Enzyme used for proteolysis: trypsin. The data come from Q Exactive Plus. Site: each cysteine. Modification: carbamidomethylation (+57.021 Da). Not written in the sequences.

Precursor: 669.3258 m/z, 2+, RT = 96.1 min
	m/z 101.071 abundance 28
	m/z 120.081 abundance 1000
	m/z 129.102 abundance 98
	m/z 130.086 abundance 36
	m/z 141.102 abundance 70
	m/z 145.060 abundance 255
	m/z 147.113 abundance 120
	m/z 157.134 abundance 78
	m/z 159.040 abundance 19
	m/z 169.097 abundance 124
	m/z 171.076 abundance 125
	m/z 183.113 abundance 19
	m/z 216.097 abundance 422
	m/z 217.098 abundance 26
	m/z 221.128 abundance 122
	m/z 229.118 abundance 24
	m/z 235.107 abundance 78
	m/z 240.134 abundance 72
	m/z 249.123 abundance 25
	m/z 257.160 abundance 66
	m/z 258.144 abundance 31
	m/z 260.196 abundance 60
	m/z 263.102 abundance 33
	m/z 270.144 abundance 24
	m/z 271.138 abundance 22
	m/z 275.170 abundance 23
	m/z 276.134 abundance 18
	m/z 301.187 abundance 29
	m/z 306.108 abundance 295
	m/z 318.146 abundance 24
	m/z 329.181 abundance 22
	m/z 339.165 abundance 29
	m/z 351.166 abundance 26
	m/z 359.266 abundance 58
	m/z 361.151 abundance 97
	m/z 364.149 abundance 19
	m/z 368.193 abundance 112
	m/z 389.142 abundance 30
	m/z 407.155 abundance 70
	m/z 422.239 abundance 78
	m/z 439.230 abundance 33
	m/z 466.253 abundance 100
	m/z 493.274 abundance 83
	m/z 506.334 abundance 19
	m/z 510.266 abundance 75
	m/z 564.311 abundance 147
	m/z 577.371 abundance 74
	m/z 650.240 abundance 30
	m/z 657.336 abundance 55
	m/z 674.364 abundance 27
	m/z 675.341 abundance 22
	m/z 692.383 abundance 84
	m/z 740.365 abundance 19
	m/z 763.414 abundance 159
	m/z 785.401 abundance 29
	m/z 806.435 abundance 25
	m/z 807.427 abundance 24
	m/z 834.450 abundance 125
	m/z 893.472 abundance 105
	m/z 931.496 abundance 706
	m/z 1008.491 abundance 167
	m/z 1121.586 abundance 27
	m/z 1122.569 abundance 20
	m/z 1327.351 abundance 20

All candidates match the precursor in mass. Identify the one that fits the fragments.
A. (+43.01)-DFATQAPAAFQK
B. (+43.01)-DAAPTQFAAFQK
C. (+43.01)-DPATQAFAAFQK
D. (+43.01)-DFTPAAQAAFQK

The answer is D.

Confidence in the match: 90%
Identified fragments: 147.113 [y1] | 275.170 [y2] | 422.239 [y3] | 493.274 [y4] | 564.311 [y5] | 763.414 [y7] | 834.450 [y8] | 931.496 [y9] | 466.253 [y9(2+)] | 159.040 [b1] | 306.108 [b2] | 407.155 [b3] | 129.102 [y1-H2O] | 130.086 [y1-NH3] | 257.160 [y2-H2O] | 258.144 [y2-NH3] | 675.341 [y6-NH3] | 389.142 [b3-H2O] | 141.102 [internal PA-CO] | 169.097 [internal PA] | 221.128 [internal FT-CO] | 240.134 [internal PAA] | 249.123 [internal FT] | 270.144 [internal TPA] | 271.138 [internal AAQ] | 276.134 [internal FQ] | 368.193 [internal PAAQ] | 439.230 [internal PAAQA] | 510.266 [internal PAAQAA] | 101.071 [Q immonium] | 120.081 [F immonium]